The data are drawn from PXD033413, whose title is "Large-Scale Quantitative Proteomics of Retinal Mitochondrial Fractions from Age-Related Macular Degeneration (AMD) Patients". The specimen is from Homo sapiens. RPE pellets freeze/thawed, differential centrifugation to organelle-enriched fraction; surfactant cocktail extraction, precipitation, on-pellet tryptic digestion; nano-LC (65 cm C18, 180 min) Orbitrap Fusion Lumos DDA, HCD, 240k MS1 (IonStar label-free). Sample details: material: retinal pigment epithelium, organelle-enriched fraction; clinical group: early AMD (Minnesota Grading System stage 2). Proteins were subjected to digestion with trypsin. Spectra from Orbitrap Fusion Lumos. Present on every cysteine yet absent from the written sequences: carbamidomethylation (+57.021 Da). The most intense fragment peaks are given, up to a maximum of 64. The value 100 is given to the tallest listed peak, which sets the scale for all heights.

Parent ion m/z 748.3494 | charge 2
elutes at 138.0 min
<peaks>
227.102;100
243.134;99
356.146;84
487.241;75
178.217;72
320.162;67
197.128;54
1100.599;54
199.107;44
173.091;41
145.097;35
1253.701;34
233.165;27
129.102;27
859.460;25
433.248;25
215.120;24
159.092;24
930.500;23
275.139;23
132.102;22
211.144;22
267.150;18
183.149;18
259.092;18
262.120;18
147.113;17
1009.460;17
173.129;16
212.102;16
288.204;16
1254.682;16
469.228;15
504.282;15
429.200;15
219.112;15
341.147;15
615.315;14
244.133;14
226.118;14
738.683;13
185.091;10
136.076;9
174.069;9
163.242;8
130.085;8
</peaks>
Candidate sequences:
1) TAFLAEDFNPEEI | near certain
Modified residues: none | Elemental formula: C68H98N14O24 | Mass error: -2.4 ppm | Matched intensity: 40% | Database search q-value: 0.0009 | Taxon: Homo sapiens
Ions assigned: y1 132.102, a2 145.097, b2 173.091, y2-H2O 243.134, b3 320.162, int NPE 341.147, int PEE 356.146, int LAED 429.200, b4 433.248, y4-H2O 469.228, y4 487.241, b5 504.282, b6-H2O 615.315, b9 1009.460